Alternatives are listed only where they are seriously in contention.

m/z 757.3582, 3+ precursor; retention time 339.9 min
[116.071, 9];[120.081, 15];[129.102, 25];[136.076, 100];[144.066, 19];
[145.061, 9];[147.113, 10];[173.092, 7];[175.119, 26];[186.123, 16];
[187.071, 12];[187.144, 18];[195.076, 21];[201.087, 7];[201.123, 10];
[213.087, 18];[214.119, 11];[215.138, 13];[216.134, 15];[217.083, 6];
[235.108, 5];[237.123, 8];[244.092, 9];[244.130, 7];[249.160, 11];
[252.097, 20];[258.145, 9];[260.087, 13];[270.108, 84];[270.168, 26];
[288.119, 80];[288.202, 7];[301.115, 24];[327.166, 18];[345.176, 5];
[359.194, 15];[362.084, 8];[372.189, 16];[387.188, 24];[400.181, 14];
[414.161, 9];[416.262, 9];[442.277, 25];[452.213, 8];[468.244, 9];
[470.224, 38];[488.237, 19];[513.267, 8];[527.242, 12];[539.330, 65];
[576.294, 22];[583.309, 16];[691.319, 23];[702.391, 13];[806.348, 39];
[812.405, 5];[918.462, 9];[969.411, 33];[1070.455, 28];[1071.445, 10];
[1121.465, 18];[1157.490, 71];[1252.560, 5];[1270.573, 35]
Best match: (+42.01)-TSGVTLGENVLSTYDDC(+57.02)QLR, firm
PTMs: acetylation on the N-terminus and carbamidomethylation on C17; Chemical formula: C94H152N26O37S; Intensity explained: 68%; Bond coverage: 14 of 19; Residues the ladder does not order: S2-G3, L6-V10
Labelled peaks: {"116.07": "a1", "136.08": "imm. Y", "144.07": "b1", "145.06": "internal-SG", "175.12": "y1", "186.12": "internal-NV-CO", "187.07": "internal-GE", "187.14": "internal-TL-CO", "201.12": "internal-VT", "213.09": "b2-H2O", "214.12": "internal-NV", "215.14": "internal-TL", "244.09": "internal-EN", "244.13": "internal-SGV", "258.15": "internal-GVT", "270.11": "b3-H2O", "288.12": "b3", "288.20": "y2", "301.12": "internal-GEN", "345.18": "internal-SGVT", "359.19": "a4", "387.19": "b4", "400.18": "internal-GENV", "416.26": "y3", "470.22": "b5-H2O", "488.24": "b5", "576.29": "y4", "583.31": "b6-H2O", "691.32": "y5", "806.35": "y6", "969.41": "y7", "1070.46": "y8", "1157.49": "y9", "1252.56": "y10-H2O", "1270.57": "y10"}

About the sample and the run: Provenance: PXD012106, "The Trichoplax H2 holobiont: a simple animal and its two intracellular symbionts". Organism of origin: Trichoplax sp. H2. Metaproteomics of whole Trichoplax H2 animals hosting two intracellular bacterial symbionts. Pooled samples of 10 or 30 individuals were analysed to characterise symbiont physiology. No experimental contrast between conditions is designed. The sample: material: whole animals. The proteins were cleaved with trypsin. Instrument: Q Exactive, HCD.